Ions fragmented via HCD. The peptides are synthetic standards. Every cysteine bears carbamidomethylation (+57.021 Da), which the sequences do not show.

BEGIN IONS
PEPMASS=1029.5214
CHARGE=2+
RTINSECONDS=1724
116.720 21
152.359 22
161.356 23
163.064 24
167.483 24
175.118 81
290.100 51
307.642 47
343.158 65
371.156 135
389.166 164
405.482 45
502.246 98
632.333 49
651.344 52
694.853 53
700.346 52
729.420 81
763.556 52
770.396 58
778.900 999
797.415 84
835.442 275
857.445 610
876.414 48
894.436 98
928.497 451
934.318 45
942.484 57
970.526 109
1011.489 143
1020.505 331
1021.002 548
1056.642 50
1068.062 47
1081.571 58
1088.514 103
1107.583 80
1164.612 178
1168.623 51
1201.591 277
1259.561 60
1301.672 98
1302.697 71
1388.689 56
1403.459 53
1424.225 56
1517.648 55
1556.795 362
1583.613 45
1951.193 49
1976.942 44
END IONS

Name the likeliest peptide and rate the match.
SDSVLPASHGHLPQAGSLER
Estimated probability: 99%

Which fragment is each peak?
y1 175.118; y6 632.333; y8 857.445; y9 970.526; y10 1107.583; y11 1164.612; y12 1301.672; y12 2+ 651.344; y13 1388.689; y13 2+ 694.853; y15 1556.795; y15 2+ 778.900; y16 2+ 835.442; y18 2+ 928.497; b3 290.100; b4 389.166; b5 502.246; b9 894.436; b11 1088.514; b12 1201.591; b19 2+ 942.484; y15-NH3 2+ 770.396; b4-H2O 371.156; b9-H2O 876.414; precursor-H2O 2+ 1020.505; precursor-NH3 2+ 1021.002

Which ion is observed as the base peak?
The peak at m/z 778.900 comes from y15 2+, that is, the last 15 residues (PASHGHLPQAGSLER), charge 2+.

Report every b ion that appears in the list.
b3, b4, b5, b9, b11, b12 and b19.

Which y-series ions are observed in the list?
y1, y6, y8, y9, y10, y11, y12, y13, y15, y16 and y18.